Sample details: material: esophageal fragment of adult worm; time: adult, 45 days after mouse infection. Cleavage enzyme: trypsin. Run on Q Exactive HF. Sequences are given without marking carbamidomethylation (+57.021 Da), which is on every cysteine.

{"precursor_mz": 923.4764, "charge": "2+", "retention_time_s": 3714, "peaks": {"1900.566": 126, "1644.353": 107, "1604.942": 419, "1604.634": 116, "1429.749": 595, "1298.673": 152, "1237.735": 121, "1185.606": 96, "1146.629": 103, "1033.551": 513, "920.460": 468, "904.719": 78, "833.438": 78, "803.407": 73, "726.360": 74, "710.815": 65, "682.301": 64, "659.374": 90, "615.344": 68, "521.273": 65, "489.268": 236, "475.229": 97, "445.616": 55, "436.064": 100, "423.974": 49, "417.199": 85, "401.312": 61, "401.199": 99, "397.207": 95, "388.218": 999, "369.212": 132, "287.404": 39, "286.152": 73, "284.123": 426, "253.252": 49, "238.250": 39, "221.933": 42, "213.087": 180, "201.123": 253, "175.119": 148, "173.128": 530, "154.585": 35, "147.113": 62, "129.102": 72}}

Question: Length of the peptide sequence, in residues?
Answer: 19 amino acid residues.

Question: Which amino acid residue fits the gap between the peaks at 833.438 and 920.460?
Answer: Taking the difference yields 87.022, in agreement with serine (S), residue mass 87.032.

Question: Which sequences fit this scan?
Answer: SLTDPDALISSSGLTPGSK
Reliability: high, 99%
Could also be: none close

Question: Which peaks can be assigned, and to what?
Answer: y1-H2O (129.102); y1 (147.113); a2 (173.128); b2 (201.123); internal DP (213.087); internal PDA (284.123); internal GLTP (369.212); y4 (388.218); internal PDAL (397.207); b4 (417.199); y5 (489.268); y7 (659.374); b7-H2O (682.301); y9 (833.438); y10 (920.460); y11 (1033.551); y12 (1146.629); y15 (1429.749)

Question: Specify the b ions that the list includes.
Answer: b2 and b4.